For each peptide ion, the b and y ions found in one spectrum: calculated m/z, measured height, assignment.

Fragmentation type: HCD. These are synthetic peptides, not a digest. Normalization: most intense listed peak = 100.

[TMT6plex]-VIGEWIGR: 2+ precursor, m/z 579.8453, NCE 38
(175.119,89) = y1
(232.140,22) = y2
(329.239,100) = b1
(345.224,11) = y3
(442.323,25) = b2
(499.344,14) = b3
(531.304,48) = y4
(628.387,83) = b4
(660.346,4) = y5
(717.368,23) = y6
(814.466,44) = b5
(830.452,39) = y7
(927.550,10) = b6
(984.572,10) = b7

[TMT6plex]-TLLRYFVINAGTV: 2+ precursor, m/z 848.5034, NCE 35
(118.086,6) = y1
(219.134,20) = y2
(276.155,4) = y3
(331.218,14) = b1
(444.302,8) = b2
(461.235,2) = y5
(512.313,18) = b6(2+)
(557.386,7) = b3
(561.847,31) = b7(2+)
(574.320,1) = y6
(618.389,32) = b8(2+)
(675.411,100) = b9(2+)
(710.929,38) = b10(2+)
(713.487,4) = b4
(739.440,61) = b11(2+)
(789.964,23) = b12(2+)
(876.550,2) = b5
(1023.619,6) = b6
(1122.687,13) = b7
(1139.621,2) = y10
(1235.771,11) = b8
(1252.705,3) = y11
(1349.814,10) = b9
(1365.789,4) = y12
(1420.851,3) = b10
(1477.873,6) = b11

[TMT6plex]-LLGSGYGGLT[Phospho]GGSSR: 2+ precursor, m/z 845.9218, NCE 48
(175.119,57) = y1
(262.151,10) = y2
(343.254,100) = b1
(349.183,5) = y3
(406.204,7) = y4
(456.338,28) = b2
(463.226,23) = y5
(513.360,21) = b3
(600.392,17) = b4
(657.413,28) = b5
(820.477,9) = b6
(877.498,10) = b7
(934.520,8) = b8

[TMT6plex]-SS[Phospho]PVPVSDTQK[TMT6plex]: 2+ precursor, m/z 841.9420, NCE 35
(317.202,13) = b1
(376.276,50) = y1
(484.201,11) = b2
(502.285,12) = y7(2+)
(504.334,23) = y2
(581.253,2) = b3
(605.382,77) = y3
(680.322,23) = b4
(720.409,14) = y4
(807.441,41) = y5
(876.443,4) = b6
(906.509,6) = y6
(1003.562,100) = y7
(1078.502,3) = b8
(1102.631,5) = y8
(1199.683,27) = y9

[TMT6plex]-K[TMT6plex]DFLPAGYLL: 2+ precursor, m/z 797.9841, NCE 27
(245.186,5) = y2
(530.334,4) = b5(2+)
(565.852,15) = b6(2+)
(587.428,1) = b1
(594.363,21) = b7(2+)
(633.361,17) = y6
(675.895,82) = b8(2+)
(702.455,6) = b2
(732.437,100) = b9(2+)
(746.445,1) = y7
(849.523,3) = b3
(893.513,1) = y8
(962.608,16) = b4
(1130.697,2) = b6
(1187.719,2) = b7
(1350.782,3) = b8

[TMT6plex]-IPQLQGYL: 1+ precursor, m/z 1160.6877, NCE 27
(343.254,56) = b1
(440.307,2) = b2
(480.245,4) = y4
(568.366,13) = b3
(593.329,6) = y5
(681.450,22) = b4
(809.508,28) = b5
(818.441,100) = y7
(866.530,10) = b6
(1029.593,18) = b7

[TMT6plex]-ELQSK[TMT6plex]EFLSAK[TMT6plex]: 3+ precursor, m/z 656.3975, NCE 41
(359.213,100) = b1
(376.276,64) = y1
(447.313,34) = y2
(472.297,40) = b2
(522.826,18) = b5(2+)
(534.345,73) = y3
(587.348,48) = b6(2+)
(600.355,50) = b3
(640.903,5) = y7(2+)
(647.429,35) = y4
(660.882,35) = b7(2+)
(684.419,8) = y8(2+)
(687.387,22) = b4
(717.424,10) = b8(2+)
(748.448,8) = y9(2+)
(760.940,13) = b9(2+)
(794.497,34) = y5
(804.990,13) = y10(2+)
(923.540,19) = y6
(1173.688,8) = b6
(1320.756,5) = b7

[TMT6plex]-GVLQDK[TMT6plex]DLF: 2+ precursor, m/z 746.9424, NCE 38
(287.192,22) = b1
(386.260,21) = b2
(499.344,14) = b3
(550.347,8) = b6(2+)
(607.861,100) = b7(2+)
(627.403,10) = b4
(664.403,14) = b8(2+)
(742.430,35) = b5
(751.455,26) = y4
(866.482,8) = y5
(994.541,8) = y6
(1107.625,11) = y7
(1206.693,3) = y8